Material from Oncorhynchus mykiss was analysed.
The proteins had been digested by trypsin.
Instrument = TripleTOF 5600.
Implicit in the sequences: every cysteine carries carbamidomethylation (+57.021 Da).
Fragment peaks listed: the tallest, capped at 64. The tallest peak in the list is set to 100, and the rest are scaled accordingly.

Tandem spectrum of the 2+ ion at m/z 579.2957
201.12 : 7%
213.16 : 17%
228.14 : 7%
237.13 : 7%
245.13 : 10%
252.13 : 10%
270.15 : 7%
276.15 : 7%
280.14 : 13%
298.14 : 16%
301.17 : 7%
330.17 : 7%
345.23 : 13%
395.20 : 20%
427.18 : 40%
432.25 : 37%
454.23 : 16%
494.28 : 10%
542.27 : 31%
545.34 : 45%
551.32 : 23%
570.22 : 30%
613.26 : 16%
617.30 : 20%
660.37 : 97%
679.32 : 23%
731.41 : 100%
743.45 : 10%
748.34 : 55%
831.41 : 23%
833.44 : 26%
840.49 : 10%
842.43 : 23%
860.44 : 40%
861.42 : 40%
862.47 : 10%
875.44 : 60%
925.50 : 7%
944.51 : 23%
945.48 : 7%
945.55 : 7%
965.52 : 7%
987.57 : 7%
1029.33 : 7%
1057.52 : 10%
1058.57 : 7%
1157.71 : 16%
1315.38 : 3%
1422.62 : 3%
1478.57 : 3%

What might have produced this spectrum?
[Gln->pyro-Glu]-QSVEADISGLR, 99%

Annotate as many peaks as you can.
345.23 y3+
432.25 y4+
545.34 y5+
660.37 y6+
731.41 y7+
860.44 y8+
298.14 b3+
427.18 b4+
613.26 b6+
842.43 y8-H2O+
270.15 a3+
201.12 int(IS)